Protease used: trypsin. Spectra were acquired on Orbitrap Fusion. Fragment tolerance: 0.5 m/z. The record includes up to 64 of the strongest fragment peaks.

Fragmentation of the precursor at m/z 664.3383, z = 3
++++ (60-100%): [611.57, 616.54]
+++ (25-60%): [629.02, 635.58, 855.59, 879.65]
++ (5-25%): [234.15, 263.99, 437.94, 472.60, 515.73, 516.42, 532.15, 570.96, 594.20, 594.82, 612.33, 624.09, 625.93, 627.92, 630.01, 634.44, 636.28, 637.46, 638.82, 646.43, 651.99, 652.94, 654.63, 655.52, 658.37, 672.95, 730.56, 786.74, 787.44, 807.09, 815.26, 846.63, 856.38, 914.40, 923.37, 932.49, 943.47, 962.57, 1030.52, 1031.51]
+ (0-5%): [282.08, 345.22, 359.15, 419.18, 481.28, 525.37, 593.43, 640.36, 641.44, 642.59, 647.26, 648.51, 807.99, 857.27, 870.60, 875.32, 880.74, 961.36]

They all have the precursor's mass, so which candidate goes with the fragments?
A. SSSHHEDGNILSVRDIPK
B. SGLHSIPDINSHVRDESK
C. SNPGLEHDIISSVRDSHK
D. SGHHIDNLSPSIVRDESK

D.

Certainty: 99%
Ion assignments:
y15++ 855.59
b16++ 879.65
y17+++ 635.58
y13++ 730.56
b15++ 815.26
y9 1030.52
y9++ 515.73
y9 M+1 1031.51
y14++ 786.74
y15+++ 570.96
y5 634.44
y2 234.15
y12++ 672.95
b5 532.15
y3-H2O 345.22
b4 419.18
b9 961.36
b3 282.08